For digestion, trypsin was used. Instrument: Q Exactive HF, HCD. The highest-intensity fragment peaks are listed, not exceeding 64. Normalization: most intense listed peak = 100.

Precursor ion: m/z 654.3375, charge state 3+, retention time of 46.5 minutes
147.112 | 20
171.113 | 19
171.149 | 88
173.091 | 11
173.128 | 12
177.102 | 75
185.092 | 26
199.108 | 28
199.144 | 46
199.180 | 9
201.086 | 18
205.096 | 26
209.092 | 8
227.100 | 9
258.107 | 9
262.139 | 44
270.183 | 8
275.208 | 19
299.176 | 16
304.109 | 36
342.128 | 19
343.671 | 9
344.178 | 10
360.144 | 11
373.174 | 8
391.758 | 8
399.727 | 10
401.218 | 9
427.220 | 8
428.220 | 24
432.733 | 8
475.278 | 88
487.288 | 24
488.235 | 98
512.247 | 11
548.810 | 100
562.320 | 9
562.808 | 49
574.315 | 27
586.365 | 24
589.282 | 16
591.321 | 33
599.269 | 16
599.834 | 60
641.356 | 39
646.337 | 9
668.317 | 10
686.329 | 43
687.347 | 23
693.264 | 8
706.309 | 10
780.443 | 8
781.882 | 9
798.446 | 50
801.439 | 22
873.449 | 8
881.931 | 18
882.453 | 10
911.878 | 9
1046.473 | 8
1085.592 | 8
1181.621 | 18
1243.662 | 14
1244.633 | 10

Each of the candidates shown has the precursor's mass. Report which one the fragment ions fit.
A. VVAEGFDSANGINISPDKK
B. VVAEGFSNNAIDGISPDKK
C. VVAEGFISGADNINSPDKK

Answer: A, VVAEGFDSANGINISPDKK. The number of matched b and y ions is 11 for A, 8 for B and 9 for C.

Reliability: very high
Identified fragments:
171.149 a2
199.144 b2
574.315 y5
487.288 y4
801.439 y7
147.112 y1
275.208 y2
881.931 y17(2+)
1243.662 y12
781.882 y15(2+)
1085.592 y10
270.183 b3